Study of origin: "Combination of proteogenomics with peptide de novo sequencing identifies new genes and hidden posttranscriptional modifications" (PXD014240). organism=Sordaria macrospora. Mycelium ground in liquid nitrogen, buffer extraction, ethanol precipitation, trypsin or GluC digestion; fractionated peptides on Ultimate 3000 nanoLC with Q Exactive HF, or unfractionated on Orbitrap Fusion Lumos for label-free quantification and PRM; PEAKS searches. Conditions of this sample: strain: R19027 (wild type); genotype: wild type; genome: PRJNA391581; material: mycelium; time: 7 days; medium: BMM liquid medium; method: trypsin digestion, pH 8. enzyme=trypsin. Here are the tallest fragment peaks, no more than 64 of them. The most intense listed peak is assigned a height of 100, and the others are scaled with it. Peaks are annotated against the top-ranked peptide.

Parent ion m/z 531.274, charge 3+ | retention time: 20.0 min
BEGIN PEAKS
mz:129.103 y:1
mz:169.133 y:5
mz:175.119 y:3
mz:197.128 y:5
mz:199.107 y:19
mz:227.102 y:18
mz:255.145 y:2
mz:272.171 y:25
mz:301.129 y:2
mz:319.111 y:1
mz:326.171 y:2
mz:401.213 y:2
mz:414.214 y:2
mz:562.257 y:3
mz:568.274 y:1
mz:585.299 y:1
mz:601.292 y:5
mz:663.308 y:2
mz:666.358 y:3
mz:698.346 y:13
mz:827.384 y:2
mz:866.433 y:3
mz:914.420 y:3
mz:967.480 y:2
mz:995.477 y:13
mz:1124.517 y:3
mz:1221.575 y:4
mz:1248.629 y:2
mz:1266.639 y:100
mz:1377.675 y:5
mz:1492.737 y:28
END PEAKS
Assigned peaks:
* 175.12 = y1 +R
* 272.17 = y2 +P
* 401.21 = y3 +E
* 601.29 = y5 +AE
* 827.38 = y7 +PE
* 914.42 = y8 +S
* 585.30 = y10 2+ +VR
* 1266.64 = y11 +P
* 698.35 = y12 2+ +E
* 1492.74 = y13 +P
* 197.13 = b2 +VP
* 326.17 = b3 +E
* 255.15 = y2-NH3
* 1248.63 = y11-H2O
* 1377.68 = y12-H2O
* 169.13 = a2
* 199.11 = int. PE-CO
* 227.10 = int. PE
* 666.36 = int. PEPVRS
Ranked matches: {"VPEPVRSPEAEEPR": 0.99}
Chemical formula: C68H110N20O24; Calculated mass: 1590.8002 Da; Share of listed intensity explained: 87%; Bonds covered: 10 of 13; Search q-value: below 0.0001; Protein: SH3 domain-containing protein (SMACR_07376, A0A8S8ZRZ9); Neutral mass: 1590.800 Da